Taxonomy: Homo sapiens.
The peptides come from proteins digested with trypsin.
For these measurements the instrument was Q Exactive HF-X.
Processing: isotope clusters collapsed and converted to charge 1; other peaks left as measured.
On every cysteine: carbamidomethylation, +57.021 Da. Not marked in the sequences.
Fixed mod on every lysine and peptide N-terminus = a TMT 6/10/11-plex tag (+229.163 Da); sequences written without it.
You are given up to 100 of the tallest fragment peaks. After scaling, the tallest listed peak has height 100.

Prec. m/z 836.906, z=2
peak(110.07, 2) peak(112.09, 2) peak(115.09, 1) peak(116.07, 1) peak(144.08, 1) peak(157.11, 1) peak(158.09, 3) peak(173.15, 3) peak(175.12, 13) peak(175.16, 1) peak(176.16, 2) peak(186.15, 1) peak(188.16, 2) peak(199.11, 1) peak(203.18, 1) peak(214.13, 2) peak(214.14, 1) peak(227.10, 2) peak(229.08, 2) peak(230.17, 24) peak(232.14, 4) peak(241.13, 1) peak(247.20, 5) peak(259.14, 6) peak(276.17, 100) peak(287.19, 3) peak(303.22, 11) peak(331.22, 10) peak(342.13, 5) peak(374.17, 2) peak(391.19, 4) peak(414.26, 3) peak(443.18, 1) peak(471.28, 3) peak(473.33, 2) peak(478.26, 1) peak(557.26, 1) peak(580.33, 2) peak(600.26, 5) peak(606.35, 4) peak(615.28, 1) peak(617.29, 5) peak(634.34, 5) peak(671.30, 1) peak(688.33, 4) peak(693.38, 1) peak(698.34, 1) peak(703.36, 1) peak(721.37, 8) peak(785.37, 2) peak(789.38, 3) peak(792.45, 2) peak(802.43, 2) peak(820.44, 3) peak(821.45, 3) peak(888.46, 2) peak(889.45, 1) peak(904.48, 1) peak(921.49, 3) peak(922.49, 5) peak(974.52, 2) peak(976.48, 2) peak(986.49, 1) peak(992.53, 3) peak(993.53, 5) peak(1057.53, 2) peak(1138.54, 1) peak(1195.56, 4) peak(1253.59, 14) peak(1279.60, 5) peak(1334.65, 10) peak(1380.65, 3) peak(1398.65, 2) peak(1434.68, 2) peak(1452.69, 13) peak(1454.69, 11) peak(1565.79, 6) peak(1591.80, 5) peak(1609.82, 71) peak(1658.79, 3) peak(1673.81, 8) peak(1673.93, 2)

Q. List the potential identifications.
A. TM(ox)GYSVTAPEDTR
How sure: very high, 99%
Alternatives: none

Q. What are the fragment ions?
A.
y1 175.12
y2 276.17
y3 391.19
y5 617.29
y6 688.33
y7 789.38
y10 1138.54
y11 1195.56
b1 331.22
b2 478.26
b4 698.34
b5 785.37
y1-H2O 157.11
y1-NH3 158.09
y2-NH3 259.14
y3-NH3 374.17
y5-NH3 600.26
y6-NH3 671.30
b2-CH4SO 414.26
b3-CH4SO 471.28
b4-CH4SO 634.34
b5-CH4SO 721.37
b6-CH4SO 820.44
b7-CH4SO 921.49
b8-CH4SO 992.53
a1 303.22
internal-PED 342.13
internal-PEDT 443.18
immonium R-NH3 112.09
tag ion 230.17

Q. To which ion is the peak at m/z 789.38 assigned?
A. m/z 789.38 is identified as y7, representing the last 7 residues (TAPEDTR), charge 1+.

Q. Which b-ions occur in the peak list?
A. b1, b2, b4 and b5.